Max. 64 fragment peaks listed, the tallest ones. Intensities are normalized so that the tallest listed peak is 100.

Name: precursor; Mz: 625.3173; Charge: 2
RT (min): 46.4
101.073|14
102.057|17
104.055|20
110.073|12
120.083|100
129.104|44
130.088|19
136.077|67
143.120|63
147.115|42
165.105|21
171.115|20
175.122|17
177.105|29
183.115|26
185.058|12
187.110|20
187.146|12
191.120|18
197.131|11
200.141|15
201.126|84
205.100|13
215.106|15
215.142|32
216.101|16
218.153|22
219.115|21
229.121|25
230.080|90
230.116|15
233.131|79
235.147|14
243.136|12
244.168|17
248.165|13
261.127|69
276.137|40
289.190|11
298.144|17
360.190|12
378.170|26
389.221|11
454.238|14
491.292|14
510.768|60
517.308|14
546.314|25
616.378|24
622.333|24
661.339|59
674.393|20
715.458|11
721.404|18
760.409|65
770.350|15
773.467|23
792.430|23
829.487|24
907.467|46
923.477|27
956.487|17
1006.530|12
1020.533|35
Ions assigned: 230.080 b2, 907.467 y9, 129.104 y1-H2O, 147.115 y1, 1020.533 y10, 622.333 y6, 792.430 y8, 104.055 Imm-M, 130.088 y1-NH3, 721.404 y7, 491.292 y5, 454.238 y9²⁺, 248.165 y2
Call: DNIDAVMTAATK (0.99)
Calculated monoisotopic mass: 1248.6020 Da
Error: +14.4 ppm
Matched intensity: 22%
Cleavages seen: 8 of 11
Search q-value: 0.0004
Neutral mass: 1248.620 Da
Order not shown by the fragments: D1-N2, T8-A10

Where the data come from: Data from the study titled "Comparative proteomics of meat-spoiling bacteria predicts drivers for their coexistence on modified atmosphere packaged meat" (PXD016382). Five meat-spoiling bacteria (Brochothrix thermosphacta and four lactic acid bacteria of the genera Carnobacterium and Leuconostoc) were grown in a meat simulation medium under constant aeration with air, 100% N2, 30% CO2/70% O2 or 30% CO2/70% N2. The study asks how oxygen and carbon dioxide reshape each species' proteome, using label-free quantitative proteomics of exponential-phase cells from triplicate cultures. Conditions of this sample: material: bacterial cells; medium: meat simulation medium; time: exponential growth phase. Peptides were generated by digestion with trypsin. The fragmentation method was HCD, and the measurements were made on Q Exactive HF-X.